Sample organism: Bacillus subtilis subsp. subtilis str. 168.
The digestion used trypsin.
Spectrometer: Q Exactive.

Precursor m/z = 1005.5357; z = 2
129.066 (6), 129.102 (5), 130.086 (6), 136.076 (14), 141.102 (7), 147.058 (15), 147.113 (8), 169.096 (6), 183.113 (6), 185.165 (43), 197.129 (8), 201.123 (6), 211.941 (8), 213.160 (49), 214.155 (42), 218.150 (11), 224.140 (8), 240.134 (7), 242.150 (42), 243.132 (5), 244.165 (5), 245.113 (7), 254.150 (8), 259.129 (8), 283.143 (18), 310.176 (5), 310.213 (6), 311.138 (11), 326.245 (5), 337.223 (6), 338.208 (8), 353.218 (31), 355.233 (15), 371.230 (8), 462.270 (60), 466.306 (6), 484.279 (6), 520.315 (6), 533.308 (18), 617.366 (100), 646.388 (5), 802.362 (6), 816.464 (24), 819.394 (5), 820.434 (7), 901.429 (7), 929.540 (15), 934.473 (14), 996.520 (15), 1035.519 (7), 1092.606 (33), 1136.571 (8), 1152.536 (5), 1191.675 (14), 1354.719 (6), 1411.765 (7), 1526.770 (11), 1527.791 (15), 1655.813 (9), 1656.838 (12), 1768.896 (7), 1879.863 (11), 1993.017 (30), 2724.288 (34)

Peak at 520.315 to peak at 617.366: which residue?
The gap is 97.051, which matches proline (P), residue mass 97.053.

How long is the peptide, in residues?
It has 17 residues.

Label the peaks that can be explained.
* 147.113 = y(1) +K
* 310.176 = y(2) +Y
* 520.315 = y(4) +PL
* 617.366 = y(5) +P
* 816.464 = y(7) +AQ
* 929.540 = y(8) +I
* 1092.606 = y(9) +Y
* 1191.675 = y(10) +V
* 1354.719 = y(11) +Y
* 1411.765 = y(12) +G
* 1526.770 = y(13) +N(deam)
* 1655.813 = y(14) +E
* 1768.896 = y(15) +I
* 242.150 = b(2) +QI
* 355.233 = b(3) +I
* 484.279 = b(4) +E
* 819.394 = b(7) +N(deam)GY
* 129.102 = y(1)-H2O
* 130.086 = y(1)-NH3
* 224.140 = b(2)-H2O
* 337.223 = b(3)-H2O
* 338.208 = b(3)-NH3
* 802.362 = b(7)-NH3
* 901.429 = b(8)-NH3
* 214.155 = a(2)
* 996.520 = precursor-H2O(2+)
* 243.132 = int IE
* 136.076 = immonium Y

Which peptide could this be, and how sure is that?
QIIEN(deam)GYVYIAQPPLYK (secure)

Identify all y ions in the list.
y1, y2, y4, y5, y7, y8, y9, y10, y11, y12, y13, y14 and y15.

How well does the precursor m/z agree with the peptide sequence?
The calculated m/z equals 1005.5328; accordingly, the error equals +2.9 ppm.